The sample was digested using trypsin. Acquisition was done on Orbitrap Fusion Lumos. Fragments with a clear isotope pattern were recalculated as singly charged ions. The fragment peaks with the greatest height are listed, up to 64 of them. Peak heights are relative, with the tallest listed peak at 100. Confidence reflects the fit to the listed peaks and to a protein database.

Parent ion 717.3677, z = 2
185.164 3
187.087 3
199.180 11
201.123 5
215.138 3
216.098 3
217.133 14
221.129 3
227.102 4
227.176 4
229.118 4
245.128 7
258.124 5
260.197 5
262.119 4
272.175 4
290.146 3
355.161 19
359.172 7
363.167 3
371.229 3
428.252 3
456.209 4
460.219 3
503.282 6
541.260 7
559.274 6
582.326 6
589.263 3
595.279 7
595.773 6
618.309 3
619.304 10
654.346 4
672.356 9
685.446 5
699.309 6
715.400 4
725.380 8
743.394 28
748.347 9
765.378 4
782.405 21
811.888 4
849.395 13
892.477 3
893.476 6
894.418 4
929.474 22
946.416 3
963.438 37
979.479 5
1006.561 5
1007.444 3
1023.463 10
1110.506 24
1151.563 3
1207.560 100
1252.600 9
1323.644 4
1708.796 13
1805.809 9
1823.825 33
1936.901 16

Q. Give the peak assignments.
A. {"290.146": "y2+ +DR", "619.304": "y5+ +SLE", "748.347": "y6+ +E", "849.395": "y7+ +T", "963.438": "y8+ +N", "1110.506": "y9+ +F", "1207.560": "y10+ +P", "227.176": "b2+ +LL", "946.416": "y8-NH3+", "595.279": "y10-H2O++", "595.773": "y10-NH3++", "199.180": "a2+", "359.172": "internal PFN", "363.167": "internal FNT", "460.219": "internal PFNT", "589.263": "internal PFNTE"}

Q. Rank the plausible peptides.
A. LLPFNTESLEDR
Confidence: 0.99

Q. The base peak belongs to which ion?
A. The peak at m/z 1207.560 is the ion y10+, which here means the last 10 residues (PFNTESLEDR), charge 1+.